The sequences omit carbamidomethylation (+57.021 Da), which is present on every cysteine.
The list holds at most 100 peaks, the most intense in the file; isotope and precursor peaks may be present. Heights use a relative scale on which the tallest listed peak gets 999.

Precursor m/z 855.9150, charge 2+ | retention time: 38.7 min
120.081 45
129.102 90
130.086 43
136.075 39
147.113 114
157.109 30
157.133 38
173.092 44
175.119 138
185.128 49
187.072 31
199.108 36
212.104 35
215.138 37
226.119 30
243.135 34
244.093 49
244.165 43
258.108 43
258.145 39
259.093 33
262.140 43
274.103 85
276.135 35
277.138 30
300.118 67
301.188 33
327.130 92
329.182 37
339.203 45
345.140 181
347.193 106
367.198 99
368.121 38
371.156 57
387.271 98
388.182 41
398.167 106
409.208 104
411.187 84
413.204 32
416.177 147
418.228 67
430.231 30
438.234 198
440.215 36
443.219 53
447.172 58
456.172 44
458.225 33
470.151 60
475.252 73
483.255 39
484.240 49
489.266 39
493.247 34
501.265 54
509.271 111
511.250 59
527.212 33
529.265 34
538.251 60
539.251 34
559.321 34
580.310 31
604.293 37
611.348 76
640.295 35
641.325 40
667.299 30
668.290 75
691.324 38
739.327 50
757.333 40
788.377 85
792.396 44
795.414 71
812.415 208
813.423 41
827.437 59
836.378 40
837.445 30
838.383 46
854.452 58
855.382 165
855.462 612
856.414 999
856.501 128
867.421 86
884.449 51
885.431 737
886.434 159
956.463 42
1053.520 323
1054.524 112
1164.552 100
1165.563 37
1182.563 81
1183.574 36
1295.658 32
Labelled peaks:
  147.113 y1
  347.193 y3
  418.228 y4
  475.252 y5
  604.293 y6
  691.324 y7
  788.377 y8
  885.431 y9
  443.219 y9++
  956.463 y10
  1053.520 y11
  1182.563 y12
  1295.658 y13
  173.092 b2
  345.140 b4
  416.177 b5
  529.265 b6
  129.102 y1-H2O
  130.086 y1-NH3
  329.182 y3-H2O
  458.225 y5-NH3
  867.421 y9-H2O
  1164.552 y12-H2O
  212.104 b3-H2O
  327.130 b4-H2O
  398.167 b5-H2O
  511.250 b6-H2O
  640.295 b7-H2O
  388.182 a5
  501.265 a6
  157.133 int AI-CO
  185.128 int AI
  187.072 int DA
  215.138 int IE-CO
  243.135 int IE
  244.093 int GDA
  258.108 int Q[+0.9840]GA
  274.103 int TGD
  371.156 int PSQ[+0.9840]G
  411.187 int PPSQ[+0.9840]
  886.434 y9 isotope
  1054.524 y11 isotope
  1165.563 y12-H2O isotope
  1183.574 y12 isotope
Proposed peptide: ATGDAIEPAPPSQ[+0.9840]GAEAK - very strong, 99%
PTMs: deamidation on Q13; Calculated monoisotopic mass: 1709.8108 Da; Intensity explained: 45%; Backbone bonds with an ion: 14 of 17; From protein: MARCKS-related protein (MARCKSL1, P49006); Position in protein: 60-77; Species: Homo sapiens; Order not fixed by the main ion series: A1-T2, G3-D4, E16-A17

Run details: Species: Homo sapiens. Recorded for this sample: clinical group: histologically normal; time: fetal; material: brain; extract: basic reversed-phase peptide fractionation; method: basic reversed-phase fractionation, LTQ Orbitrap Elite; fraction: 16. The experiment used HCD for fragmentation.